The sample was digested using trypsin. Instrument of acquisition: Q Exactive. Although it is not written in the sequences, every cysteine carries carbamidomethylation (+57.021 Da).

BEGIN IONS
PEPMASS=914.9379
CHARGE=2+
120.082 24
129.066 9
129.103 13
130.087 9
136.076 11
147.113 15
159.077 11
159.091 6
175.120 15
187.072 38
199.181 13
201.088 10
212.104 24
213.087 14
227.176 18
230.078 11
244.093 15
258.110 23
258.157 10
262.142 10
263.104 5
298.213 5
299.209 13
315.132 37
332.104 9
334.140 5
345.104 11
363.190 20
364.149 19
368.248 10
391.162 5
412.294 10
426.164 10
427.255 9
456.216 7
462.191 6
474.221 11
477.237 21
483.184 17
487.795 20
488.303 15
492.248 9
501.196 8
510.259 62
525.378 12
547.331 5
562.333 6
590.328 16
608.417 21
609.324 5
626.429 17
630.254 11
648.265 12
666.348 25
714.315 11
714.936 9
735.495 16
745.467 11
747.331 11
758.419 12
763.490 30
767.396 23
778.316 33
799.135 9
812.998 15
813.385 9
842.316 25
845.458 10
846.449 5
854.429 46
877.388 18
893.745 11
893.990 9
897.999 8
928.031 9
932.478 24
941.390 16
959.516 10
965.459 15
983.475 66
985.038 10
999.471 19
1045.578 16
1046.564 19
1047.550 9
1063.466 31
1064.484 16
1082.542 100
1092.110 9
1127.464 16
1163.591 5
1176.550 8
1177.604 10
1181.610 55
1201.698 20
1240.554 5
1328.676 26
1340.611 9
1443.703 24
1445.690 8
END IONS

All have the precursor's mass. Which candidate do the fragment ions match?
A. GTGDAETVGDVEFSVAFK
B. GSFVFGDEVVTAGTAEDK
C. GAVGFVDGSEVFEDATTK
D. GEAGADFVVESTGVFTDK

GEAGADFVVESTGVFTDK, option D. b and y ions matched to peaks: 2 for A, 2 for B, 2 for C and 19 for D.

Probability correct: 99%
Annotation: 120.082 (F immonium); 129.066 (int(AG)); 129.103 (y1-H2O+); 130.087 (y1-NH3+); 147.113 (y1+); 159.077 (a2+); 187.072 (b2+); 201.088 (int(EA)); 244.093 (int(GAD)); 258.110 (b3+); 262.142 (y2+); 263.104 (int(DF)); 315.132 (b4+); 334.140 (int(ADF)); 363.190 (y3+); 364.149 (int(FTD)); 391.162 (int(GADF)); 483.184 (b6-H2O+); 492.248 (y4-H2O+); 501.196 (b6+); 510.259 (y4+); 609.324 (y5+); 630.254 (b7-H2O+); 648.265 (b7+); 666.348 (y6+); 747.331 (b8+); 767.396 (y7+); 813.385 (y16-NH3++); 854.429 (y8+); 965.459 (y9-H2O+); 983.475 (y9+); 1082.542 (y10+); 1163.591 (y11-H2O+); 1181.610 (y11+); 1328.676 (y12+); 1443.703 (y13+)